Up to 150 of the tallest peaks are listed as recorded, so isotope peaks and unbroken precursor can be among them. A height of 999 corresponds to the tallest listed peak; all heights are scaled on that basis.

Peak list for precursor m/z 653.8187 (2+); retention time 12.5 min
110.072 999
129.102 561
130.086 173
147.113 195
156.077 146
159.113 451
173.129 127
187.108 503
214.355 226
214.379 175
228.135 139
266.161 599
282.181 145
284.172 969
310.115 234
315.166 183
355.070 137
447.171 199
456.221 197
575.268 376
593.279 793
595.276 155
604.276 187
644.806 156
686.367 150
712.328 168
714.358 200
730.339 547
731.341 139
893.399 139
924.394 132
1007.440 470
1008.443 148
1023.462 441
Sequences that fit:
1. VSLNYHHGDHK: 0.99
Modifications: none
Formula: C57H83N19O17
Monoisotopic mass: 1305.6214 Da
Mass error: +1.1 ppm
Explained intensity: 90%
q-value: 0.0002
Source protein: Vitellogenin domain-containing protein (DPMN_192633, A0A9D4BFA6)
Location: 718-728
Order taken from the database: G8-D9
Interpreted peaks: 110.072: imm(H) | 129.102: y1-H2O | 130.086: y1-NH3 | 147.113: y1 | 159.113: a2 | 187.108: b2 | 228.135: internal-LN | 266.161: y2-H2O | 282.181: b3-H2O | 284.172: y2 | 310.115: internal-HGD | 315.166: internal-SLN | 447.171: internal-HHGD | 456.221: y4 | 575.268: y5-H2O | 593.279: y5 | 595.276: y10-H2O²⁺ | 604.276: y10²⁺ | 644.806: precursor-H2O²⁺ | 712.328: y6-H2O | 714.358: b6 | 730.339: y6 | 731.341: y6 13C | 893.399: y7 | 1007.440: y8 | 1008.443: y8 13C | 1023.462: b9

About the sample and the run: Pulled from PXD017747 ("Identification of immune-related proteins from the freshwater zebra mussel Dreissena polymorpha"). Source organism: Dreissena polymorpha. Protein digestion was performed with trypsin. The instrument was Q Exactive HF.